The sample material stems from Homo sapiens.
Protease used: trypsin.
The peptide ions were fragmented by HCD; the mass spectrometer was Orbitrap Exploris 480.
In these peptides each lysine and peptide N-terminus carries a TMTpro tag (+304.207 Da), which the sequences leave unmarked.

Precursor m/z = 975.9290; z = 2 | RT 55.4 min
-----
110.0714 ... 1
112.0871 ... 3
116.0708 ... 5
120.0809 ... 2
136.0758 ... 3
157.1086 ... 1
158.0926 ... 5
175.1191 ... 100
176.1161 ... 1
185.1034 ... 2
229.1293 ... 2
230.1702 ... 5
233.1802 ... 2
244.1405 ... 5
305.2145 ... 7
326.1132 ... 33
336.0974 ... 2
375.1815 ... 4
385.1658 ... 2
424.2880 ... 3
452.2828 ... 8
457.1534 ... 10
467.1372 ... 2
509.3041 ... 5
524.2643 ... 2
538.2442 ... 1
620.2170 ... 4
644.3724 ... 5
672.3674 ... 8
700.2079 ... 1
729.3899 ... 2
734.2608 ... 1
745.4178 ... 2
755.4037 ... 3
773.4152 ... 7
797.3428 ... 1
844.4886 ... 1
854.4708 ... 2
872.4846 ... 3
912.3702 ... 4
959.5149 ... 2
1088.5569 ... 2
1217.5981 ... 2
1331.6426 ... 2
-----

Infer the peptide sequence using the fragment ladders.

The precursor at m/z 975.9290, charge 2+, has a neutral mass of 1949.843 Da.

y series | from C-terminus | start H2O + H+ (19.018):
y1 175.1191: +156.1013 = R
y2 326.1132: +150.9941 = C(+47.98)
y3 457.1534: +131.0402 = M
y4 620.2170: +163.0636 = Y
y5 734.2608: +114.0438 = N
Gap from the last y ion to MH+: 1216.59 = a gap of unknown composition

b series read N-terminus first; origin at a proton (1.007):
b1 452.2828: +451.2755 = F with the terminal +304.21
b2 509.3041: +57.0213 = G
b3 672.3674: +163.0633 = Y
b4 773.4152: +101.0478 = T
b5 872.4846: +99.0694 = V
b6 959.5149: +87.0303 = S
b7 1088.5569: +129.0420 = E
b8 1217.5981: +129.0412 = E
b9 1331.6426: +114.0445 = N

matched_peptide = FGYTVSEENYMC[Trioxidation]R; calculated_mass = 1949.846 Da.

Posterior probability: 90%
Labelled peaks: 112.0871 = immonium R-NH3 | 120.0809 = immonium F | 136.0758 = immonium Y | 157.1086 = y1-H2O | 158.0926 = y1-NH3 | 175.1191 = y1 | 305.2145 = cleaved tag | 326.1132 = y2 | 424.2880 = a1 | 452.2828 = b1 | 457.1534 = y3 | 509.3041 = b2 | 620.2170 = y4 | 644.3724 = a3 | 672.3674 = b3 | 734.2608 = y5 | 745.4178 = a4 | 755.4037 = b4-H2O | 773.4152 = b4 | 844.4886 = a5 | 854.4708 = b5-H2O | 872.4846 = b5 | 959.5149 = b6 | 1088.5569 = b7 | 1217.5981 = b8 | 1331.6426 = b9